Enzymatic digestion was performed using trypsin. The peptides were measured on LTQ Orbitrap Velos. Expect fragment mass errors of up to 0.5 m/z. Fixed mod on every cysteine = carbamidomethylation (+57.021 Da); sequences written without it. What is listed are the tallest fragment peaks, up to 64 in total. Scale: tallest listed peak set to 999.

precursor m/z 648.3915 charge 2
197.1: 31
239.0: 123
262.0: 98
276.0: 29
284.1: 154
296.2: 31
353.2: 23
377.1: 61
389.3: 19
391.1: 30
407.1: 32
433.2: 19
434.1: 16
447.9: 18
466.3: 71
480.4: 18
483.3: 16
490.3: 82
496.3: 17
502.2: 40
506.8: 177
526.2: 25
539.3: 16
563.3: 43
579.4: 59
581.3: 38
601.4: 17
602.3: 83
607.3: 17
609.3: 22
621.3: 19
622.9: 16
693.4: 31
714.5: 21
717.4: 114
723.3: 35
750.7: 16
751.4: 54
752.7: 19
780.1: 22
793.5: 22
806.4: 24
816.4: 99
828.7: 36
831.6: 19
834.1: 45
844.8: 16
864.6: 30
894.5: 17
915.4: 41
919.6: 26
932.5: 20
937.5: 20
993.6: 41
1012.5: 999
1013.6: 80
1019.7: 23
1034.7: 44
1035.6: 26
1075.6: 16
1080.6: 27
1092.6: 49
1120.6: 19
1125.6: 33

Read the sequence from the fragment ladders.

For the precursor at m/z 648.3915 in charge state 2+, the neutral mass is 1294.768 Da.

From a start of water plus a proton (19.018), the y ions read from the C-terminal end:
y2 262.0: +243.0 = maybe D + K/Q, or E + N, or G + W, or R + S; order not shown
y3 377.1: +115.1 = D
y4 490.3: +113.2 = L/I
y6 717.4: +227.1 = maybe A + R, or K/Q + V, or L/I + N; order not shown
y7 816.4: +99.0 = V
y8 915.4: +99.0 = V
y9 1012.5: +97.1 = P
y10 1125.6: +113.1 = L/I
The last y ion falls 170.2 short of MH+, which corresponds to maybe A + V, or G + L/I; order not shown

b ladder, starting at 1.007 for a proton, read from the N-terminus:
b? 284.1: +283.1 = maybe P + W; order not shown
b? 579.4: +295.3 = a gap, left open
b? 693.4: +114.0 = N
b? 806.4: +113.0 = L/I
b? 919.6: +113.2 = L/I
b? 1034.7: +115.1 = D
Whole peptide (MH+, less water) minus the last b ion: 243.1 = maybe D + K/Q, or E + N, or G + W, or R + S; order not shown

From these steps alone: [170.2 Da]LPVVNLLD[243.0 Da]. I and L are not distinguished.

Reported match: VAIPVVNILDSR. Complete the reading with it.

VA accounts for the 170.2 gap (calc. 170.106).
SR accounts for the 243.0 gap (calc. 243.133).
Its calculated mass is 1294.761 Da, and the precursor gives 1294.768.

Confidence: near certain
Annotation: y2 = 262.0, y3 = 377.1, y4 = 490.3, y6 = 717.4, y7 = 816.4, y8 = 915.4, y9 = 1012.5, y9++ = 506.8, y10 = 1125.6, y10++ = 563.3, b3 = 284.1, b6 = 579.4, b7 = 693.4, b8 = 806.4, b9 = 919.6, b10 = 1034.7, a4 = 353.2, y9 13C = 1013.6, b10 13C = 1035.6